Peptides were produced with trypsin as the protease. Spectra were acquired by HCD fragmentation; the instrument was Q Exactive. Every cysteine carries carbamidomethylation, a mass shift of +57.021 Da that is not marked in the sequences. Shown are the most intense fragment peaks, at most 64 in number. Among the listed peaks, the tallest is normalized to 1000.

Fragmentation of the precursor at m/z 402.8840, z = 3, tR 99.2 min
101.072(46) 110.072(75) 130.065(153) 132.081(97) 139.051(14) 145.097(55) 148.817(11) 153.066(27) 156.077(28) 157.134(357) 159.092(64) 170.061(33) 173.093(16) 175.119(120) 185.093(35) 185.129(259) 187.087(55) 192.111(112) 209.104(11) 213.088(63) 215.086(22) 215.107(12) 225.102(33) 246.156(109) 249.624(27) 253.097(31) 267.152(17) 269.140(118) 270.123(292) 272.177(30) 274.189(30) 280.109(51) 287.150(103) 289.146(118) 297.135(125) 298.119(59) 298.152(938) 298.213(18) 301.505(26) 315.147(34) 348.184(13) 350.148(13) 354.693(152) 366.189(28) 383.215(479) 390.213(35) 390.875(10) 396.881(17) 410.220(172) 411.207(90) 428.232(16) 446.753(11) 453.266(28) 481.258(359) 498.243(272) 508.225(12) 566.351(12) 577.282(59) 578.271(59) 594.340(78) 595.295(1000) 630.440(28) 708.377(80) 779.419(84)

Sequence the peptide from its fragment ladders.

Charge 3+ and m/z 402.8840 put the neutral mass of the precursor at 1205.630 Da.

y ions read from the C-terminal end; the starting point is water plus a proton (19.018):
y1 175.119: +156.101 = R
y2 246.156: +71.037 = A
y3 383.215: +137.059 = H
y4 498.243: +115.028 = D
y5 595.295: +97.052 = P
y6 708.377: +113.082 = L/I
y7 779.419: +71.042 = A
Remaining mass between the last y ion and MH+: 427.22 = a gap that this step does not resolve

In the b series, reading runs from the N-terminus and begins at a proton (1.007):
b2 315.147: +314.140 = a mass that would fit Q + W
b3 428.232: +113.085 = L/I

Putting the steps together: <gap 314.140>LALPDHAR. This is not a full sequence. I and L are not distinguished.

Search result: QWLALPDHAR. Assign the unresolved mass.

314.140 Da is QW, whose residues add up to 314.138.
Total: 1205.631 Da calculated, 1205.630 Da from the precursor.

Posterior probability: 0.99
What each peak is: a1 101.072, immonium H 110.072, internal-LA-CO 157.134, immonium W 159.092, y1 175.119, internal-PD-CO 185.093, internal-LA 185.129, y3++ 192.111, internal-HA 209.104, internal-PD 213.088, y2 246.156, y4++ 249.624, a2 287.150, y5-H2O++ 289.146, b2-H2O 297.135, b2-NH3 298.119, y5++ 298.152, internal-LAL 298.213, b2 315.147, internal-PDH 350.148, y6++ 354.693, y3-NH3 366.189, y3 383.215, y7++ 390.213, precursor-H2O+++ 396.881, b3-H2O 410.220, b3-NH3 411.207, b3 428.232, y8++ 446.753, b4-H2O 481.258, y4 498.243, y5-H2O 577.282, y5-NH3 578.271, b5-H2O 594.340, y5 595.295, y6 708.377, y7 779.419